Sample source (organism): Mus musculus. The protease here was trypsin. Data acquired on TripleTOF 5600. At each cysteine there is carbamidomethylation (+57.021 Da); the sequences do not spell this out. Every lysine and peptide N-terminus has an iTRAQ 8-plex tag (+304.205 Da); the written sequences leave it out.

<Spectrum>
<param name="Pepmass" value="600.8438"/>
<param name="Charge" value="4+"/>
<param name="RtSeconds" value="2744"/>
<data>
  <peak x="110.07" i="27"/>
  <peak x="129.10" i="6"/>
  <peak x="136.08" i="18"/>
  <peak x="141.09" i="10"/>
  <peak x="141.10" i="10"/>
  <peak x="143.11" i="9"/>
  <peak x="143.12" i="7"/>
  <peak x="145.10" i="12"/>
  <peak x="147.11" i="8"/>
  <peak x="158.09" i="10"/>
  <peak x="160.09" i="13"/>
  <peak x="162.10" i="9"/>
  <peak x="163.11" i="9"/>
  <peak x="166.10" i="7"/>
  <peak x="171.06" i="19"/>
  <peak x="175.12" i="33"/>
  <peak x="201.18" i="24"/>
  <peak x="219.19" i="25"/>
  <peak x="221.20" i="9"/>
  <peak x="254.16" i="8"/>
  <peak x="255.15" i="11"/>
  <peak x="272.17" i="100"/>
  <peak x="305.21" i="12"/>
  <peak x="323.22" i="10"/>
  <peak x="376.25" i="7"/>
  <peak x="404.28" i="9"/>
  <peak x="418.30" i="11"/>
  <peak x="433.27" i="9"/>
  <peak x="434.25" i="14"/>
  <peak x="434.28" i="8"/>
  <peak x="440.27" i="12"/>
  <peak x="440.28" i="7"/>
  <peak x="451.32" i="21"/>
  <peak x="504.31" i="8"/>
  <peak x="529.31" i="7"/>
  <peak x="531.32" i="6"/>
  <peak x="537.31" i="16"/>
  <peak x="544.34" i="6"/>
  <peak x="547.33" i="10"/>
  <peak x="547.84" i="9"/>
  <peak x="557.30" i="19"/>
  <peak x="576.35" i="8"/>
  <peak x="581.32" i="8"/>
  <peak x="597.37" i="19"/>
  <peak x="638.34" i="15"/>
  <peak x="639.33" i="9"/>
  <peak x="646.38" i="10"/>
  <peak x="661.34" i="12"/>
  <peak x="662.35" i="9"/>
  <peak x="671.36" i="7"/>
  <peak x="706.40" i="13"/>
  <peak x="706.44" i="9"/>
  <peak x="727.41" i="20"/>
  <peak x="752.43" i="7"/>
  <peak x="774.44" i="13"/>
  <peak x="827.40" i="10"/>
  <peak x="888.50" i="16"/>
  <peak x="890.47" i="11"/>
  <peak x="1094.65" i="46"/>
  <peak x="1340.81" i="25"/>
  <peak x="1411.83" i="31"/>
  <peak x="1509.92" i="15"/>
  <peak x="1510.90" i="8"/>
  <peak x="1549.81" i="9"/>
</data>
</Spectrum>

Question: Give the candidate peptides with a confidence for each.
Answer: EIKDVFAVYGIAVDPR
Probability: 99%

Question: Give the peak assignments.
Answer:
  136.08 imm(Y)
  158.09 y1-NH3
  175.12 y1
  254.16 y2-H2O
  255.15 y2-NH3
  272.17 y2
  305.21 cleaved tag
  434.25 b1
  547.33 b2
  547.84 b4++
  557.30 y5
  597.37 b5++
  727.41 y7
  890.47 y8
  1094.65 b4
  1340.81 b6
  1411.83 b7
  1510.90 b8

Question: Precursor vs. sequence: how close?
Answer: Error -8.9 ppm vs. calculated m/z 600.8491.

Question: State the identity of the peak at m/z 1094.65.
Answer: mz=1094.65; ion=b4; description=the first 4 residues (EIKD), charge 1+

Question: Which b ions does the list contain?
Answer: b1, b2, b4, b5, b6, b7 and b8.